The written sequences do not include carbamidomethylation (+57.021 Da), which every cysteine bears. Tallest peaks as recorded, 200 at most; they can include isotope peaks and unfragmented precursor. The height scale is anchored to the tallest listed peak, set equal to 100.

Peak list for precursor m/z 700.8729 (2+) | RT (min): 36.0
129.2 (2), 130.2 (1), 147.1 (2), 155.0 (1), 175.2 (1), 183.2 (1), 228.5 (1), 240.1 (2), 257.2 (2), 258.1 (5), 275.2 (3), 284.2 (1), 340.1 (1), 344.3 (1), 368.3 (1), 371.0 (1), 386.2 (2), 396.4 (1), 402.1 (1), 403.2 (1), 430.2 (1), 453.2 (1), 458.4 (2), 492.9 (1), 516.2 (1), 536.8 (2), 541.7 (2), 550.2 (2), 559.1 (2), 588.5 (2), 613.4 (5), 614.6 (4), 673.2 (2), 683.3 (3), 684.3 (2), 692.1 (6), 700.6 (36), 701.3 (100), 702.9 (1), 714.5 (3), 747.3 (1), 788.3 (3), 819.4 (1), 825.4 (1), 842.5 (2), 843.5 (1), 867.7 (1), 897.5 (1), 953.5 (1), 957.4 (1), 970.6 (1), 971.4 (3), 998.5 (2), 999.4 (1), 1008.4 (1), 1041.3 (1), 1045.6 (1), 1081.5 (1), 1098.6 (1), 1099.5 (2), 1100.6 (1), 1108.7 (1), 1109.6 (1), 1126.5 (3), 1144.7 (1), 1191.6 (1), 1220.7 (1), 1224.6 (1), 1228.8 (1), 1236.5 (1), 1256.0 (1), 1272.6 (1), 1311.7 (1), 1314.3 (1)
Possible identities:
  ATEQEKTPLQQK 99%
Mods: none
Precursor error: +0.4 ppm
Backbone bonds with an ion: 10 of 11
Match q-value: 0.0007
Specificity: one end was not made by the enzyme
Order not fixed by the main ion series: A1-T2
What each peak is: 129.2 y1-H2O | 147.1 y1 | 155.0 b2-H2O | 257.2 y2-H2O | 275.2 y2 | 284.2 b3-H2O | 344.3 b6++ | 402.1 a4 | 403.2 y3 | 430.2 b4 | 516.2 y4 | 550.2 y9++ | 559.1 b5 | 613.4 y5 | 692.1 prec-H2O++ | 714.5 y6 | 788.3 b7 | 825.4 y7-NH3 | 842.5 y7 | 843.5 y7 M+1 | 953.5 y8-H2O | 971.4 y8 | 998.5 b9 | 999.4 b9 M+1 | 1081.5 y9-H2O | 1098.6 a10 | 1099.5 y9 | 1100.6 y9 M+1 | 1108.7 b10-H2O | 1126.5 b10 | 1228.8 y10 | 1236.5 b11-H2O | 1311.7 y11-H2O

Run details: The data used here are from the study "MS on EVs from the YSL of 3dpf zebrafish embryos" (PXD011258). Species sampled: Danio rerio. The sample: material: extracellular vesicles. Peptides were produced with trypsin as the protease. Instrument = LTQ Orbitrap; fragmentation = HCD. MS2 resolution: low (0.5 m/z tolerance).